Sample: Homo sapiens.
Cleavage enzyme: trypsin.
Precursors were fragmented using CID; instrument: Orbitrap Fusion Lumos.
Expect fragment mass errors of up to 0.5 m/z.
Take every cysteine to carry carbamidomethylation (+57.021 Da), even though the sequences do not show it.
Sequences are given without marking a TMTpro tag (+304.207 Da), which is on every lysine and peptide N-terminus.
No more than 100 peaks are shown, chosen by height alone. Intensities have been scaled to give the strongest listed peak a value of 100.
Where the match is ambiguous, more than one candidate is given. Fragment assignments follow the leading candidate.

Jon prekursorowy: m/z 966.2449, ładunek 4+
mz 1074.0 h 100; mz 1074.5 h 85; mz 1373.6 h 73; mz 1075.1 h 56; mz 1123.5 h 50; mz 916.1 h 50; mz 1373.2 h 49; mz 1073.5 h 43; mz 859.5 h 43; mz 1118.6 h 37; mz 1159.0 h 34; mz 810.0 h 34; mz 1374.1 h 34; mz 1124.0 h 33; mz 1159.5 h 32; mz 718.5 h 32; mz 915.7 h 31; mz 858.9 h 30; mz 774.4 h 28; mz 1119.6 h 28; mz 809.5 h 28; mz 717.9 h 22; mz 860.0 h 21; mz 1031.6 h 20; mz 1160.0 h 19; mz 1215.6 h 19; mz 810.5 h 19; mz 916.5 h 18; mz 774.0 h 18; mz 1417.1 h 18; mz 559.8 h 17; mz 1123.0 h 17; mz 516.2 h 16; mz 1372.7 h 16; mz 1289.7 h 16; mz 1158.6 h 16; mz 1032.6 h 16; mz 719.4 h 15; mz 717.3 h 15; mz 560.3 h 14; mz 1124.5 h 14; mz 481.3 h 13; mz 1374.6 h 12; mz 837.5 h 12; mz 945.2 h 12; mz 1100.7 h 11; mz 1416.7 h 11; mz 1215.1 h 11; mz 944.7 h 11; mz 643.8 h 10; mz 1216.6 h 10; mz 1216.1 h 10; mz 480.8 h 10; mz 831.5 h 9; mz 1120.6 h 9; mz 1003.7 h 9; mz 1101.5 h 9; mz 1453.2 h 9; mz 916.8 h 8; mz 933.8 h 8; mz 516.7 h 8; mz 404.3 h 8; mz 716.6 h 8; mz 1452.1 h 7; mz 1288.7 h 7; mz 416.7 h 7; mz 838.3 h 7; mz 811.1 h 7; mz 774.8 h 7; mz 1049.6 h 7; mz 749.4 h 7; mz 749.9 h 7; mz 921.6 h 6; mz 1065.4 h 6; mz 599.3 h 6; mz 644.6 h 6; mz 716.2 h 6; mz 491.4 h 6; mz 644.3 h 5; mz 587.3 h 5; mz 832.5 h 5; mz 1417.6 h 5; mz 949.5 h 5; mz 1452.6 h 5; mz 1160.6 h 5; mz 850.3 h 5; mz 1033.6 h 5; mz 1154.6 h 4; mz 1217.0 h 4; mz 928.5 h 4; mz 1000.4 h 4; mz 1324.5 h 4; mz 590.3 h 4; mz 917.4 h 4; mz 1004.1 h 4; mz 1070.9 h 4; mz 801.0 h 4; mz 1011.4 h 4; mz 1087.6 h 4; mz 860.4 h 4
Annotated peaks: 837.5 y7, 1000.4 y8 +Y, 1074.0 y15 2+, 1123.0 y16 2+ +V, 1159.0 y17 2+ +A, 1215.1 y18 2+ +L, 1288.7 y19 2+ +F, 1373.2 y21 2+ +PA, 915.7 y21 3+, 944.7 y22 3+ +S, 491.4 b2 +VS, 590.3 b3 +V, 718.5 b4 +Q, 831.5 b5 +L, 1031.6 b7 +EA, 1118.6 b8 +S, 1215.6 b9 +P, 858.9 b14 2+, 1100.7 b8-H2O, 1416.7 y22 2+ or b11-NH3, 719.4 b4 isotope, 832.5 b5 isotope, 838.3 y7 isotope, 1032.6 b7 isotope, 1119.6 b8 isotope
What it could be:
* VSVQLEASPAFLAVPEKEQETYCICGN(deam)GR (0.85)
Mods: deamidation on N27; Formula: C156[13C]14H271N39[15N]4O54S2; Theoretical neutral mass: 3860.9574 Da; Mass error: -1.8 ppm; Share of listed intensity explained: 31%; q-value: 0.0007; Protein: Alpha-2-macroglobulin (A2M, Q7SIH1); Species: Bos taurus; Measured neutral mass: 3860.950 Da